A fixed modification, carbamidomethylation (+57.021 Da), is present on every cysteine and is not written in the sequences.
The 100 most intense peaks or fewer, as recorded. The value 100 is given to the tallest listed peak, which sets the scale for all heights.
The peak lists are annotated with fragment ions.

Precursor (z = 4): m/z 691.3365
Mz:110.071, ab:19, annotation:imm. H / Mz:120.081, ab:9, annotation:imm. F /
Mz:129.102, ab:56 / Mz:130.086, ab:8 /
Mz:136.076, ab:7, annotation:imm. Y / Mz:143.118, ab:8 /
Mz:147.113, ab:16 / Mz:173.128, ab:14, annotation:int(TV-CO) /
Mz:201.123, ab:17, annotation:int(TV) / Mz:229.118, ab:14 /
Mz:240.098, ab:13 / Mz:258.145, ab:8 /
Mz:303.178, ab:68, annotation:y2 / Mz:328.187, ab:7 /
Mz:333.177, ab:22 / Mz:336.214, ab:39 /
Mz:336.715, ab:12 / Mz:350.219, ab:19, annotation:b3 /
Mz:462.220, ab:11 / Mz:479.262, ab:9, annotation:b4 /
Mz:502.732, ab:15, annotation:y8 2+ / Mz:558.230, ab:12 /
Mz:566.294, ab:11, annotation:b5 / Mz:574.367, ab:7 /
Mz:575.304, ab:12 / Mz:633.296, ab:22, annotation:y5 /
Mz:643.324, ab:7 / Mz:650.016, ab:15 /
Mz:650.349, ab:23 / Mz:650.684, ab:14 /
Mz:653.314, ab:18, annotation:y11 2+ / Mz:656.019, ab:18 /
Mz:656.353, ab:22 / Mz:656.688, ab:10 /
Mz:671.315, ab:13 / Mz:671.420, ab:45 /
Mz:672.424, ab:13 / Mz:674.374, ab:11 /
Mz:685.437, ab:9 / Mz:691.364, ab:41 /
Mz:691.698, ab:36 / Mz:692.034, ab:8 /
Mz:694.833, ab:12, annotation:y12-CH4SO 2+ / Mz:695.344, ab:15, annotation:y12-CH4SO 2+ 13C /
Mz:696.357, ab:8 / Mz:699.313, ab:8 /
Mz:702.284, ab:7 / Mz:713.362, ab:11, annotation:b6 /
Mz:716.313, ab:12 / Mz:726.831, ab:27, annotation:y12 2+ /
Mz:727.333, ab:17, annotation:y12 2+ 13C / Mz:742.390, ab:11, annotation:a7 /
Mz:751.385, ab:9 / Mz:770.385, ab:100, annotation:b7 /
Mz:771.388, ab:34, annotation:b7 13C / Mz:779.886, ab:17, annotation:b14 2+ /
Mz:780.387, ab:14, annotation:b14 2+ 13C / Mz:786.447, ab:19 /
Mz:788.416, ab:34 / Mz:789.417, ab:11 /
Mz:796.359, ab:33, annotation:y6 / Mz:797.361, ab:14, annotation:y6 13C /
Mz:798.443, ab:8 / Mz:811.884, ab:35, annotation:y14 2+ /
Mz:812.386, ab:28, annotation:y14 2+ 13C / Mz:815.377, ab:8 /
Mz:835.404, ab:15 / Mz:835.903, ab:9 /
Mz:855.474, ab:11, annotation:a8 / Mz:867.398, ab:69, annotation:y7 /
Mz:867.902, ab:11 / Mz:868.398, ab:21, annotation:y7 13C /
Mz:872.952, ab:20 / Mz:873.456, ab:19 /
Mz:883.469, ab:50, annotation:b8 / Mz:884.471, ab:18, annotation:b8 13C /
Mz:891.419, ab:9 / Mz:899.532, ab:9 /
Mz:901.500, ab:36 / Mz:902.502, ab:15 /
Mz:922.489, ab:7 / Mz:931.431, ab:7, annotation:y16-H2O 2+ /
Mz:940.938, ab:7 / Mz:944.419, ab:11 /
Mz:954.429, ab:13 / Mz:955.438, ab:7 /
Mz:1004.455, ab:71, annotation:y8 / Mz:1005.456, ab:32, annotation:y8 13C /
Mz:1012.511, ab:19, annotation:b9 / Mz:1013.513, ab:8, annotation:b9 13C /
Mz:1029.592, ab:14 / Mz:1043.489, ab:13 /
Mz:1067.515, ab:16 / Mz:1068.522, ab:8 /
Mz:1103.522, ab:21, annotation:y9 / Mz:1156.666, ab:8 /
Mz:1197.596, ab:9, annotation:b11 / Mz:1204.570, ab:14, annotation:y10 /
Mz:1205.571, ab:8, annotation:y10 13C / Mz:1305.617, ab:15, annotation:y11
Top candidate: VLHESFGIEQGLM[Oxidation]TTVHAYTNDQR
Probability: 0.99
Precursor error: +1.4 ppm
Intensity explained: 52%

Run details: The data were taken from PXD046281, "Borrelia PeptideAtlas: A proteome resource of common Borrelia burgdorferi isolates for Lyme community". Sample origin: Borreliella burgdorferi. Sample details: run type: fraction series; strain: B31-5A4; extract: total proteome, high pH reversed-phase fractionation; fraction: fraction 9.